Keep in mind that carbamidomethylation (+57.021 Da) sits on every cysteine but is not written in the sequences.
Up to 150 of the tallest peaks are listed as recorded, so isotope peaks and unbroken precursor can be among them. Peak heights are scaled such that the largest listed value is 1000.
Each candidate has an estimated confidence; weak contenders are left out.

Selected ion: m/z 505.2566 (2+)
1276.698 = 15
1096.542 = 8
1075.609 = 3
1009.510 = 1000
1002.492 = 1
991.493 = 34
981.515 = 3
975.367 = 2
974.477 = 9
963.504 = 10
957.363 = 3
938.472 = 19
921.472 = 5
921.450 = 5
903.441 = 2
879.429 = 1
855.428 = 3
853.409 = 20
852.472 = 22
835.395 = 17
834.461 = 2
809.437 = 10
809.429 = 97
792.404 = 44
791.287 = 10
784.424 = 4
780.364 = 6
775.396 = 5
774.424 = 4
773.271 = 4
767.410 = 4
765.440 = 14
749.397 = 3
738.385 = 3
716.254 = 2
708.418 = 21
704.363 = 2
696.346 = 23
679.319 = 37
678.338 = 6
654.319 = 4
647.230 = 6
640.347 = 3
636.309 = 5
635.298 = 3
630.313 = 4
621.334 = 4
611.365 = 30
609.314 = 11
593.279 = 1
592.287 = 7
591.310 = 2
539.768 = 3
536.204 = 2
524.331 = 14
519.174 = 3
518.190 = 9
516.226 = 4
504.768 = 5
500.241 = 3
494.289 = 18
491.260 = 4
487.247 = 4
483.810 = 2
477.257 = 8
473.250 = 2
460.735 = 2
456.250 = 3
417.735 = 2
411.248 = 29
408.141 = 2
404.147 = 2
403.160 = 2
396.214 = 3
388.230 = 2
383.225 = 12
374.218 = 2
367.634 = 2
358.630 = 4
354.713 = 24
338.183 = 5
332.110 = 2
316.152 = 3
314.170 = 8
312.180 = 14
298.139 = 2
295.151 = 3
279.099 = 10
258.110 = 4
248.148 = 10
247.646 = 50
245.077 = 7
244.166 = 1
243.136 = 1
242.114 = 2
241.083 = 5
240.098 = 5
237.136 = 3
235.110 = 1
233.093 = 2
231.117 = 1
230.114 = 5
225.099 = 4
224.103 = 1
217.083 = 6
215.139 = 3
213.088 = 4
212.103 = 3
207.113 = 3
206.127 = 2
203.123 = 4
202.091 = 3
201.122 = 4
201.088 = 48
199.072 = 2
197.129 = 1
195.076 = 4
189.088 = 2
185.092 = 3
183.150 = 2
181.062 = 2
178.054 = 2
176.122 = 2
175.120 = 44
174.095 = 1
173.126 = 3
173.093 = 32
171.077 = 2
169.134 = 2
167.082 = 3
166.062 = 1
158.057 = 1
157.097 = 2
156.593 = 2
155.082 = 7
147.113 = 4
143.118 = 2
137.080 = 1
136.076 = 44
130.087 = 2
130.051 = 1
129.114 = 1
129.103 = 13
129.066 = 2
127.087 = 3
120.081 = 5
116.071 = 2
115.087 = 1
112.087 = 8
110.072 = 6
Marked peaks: precursor 1009.510; y6 809.429; b2 201.088; immonium Y 136.076; y1 175.120; y6-NH3 792.404; y5-NH3 679.319; a2 173.093; y5 696.346; y7 938.472; y3 494.289; b7 835.395; y4 609.314; immonium R-NH3 112.087; b3 314.170; y3-NH3 477.257; y4-NH3 592.287; y5-H2O 678.338; y7-NH3 921.450; y6-H2O^2 396.214; b2 M+1 202.091; internal-LSD 316.152; internal-LSD-H2O 298.139; y7-H2O^2 460.735; y1 M+1 176.122; immonium Y M+1 137.080; immonium R 129.114; a2 M+1 174.095
Candidate sequences:
- AELSDYRR	high
Elemental formula: C42H68N14O15
Matched intensity: 69%
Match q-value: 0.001
Taxon: Homo sapiens
Residues whose order the peaks leave open: Y6-R7

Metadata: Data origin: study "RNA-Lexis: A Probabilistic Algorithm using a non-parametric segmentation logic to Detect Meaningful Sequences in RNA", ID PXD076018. The sample was prepared from Homo sapiens. Digestion of the proteins employed trypsin. The instrument in this experiment was Orbitrap Exploris 480. The software merged each recognised isotope cluster into one peak at charge 1.